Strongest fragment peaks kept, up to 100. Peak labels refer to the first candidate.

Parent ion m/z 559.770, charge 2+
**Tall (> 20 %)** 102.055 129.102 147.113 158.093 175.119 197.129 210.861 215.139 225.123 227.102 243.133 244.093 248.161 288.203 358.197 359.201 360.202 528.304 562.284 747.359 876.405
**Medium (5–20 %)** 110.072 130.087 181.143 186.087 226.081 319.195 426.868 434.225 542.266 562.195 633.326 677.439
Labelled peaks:
147.113: y1
248.161: y2
319.195: y3
434.225: y4
562.284: y6
633.326: y7
747.359: y8
876.405: y9
243.133: b2
129.102: y1-H2O
130.087: y1-NH3
225.123: b2-H2O
102.055: a1
215.139: a2
244.093: internal-GAD
Best hit: ELENAGADATK
Posterior probability: 0.99
Mods: none; Monoisotopic mass: 1117.5251 Da; Bond coverage: 8 of 10; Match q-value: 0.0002; Protein's organism: Bacillus subtilis; Neutral mass: 1117.525 Da; Residues whose order the peaks leave open: E1-L2, G6-A7

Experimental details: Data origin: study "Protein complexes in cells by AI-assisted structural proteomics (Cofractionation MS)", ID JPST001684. The sample was sourced from Bacillus subtilis subsp. subtilis str. 168. Conditions of this sample: strain: 168. Enzyme used for proteolysis: trypsin. Run on Q Exactive.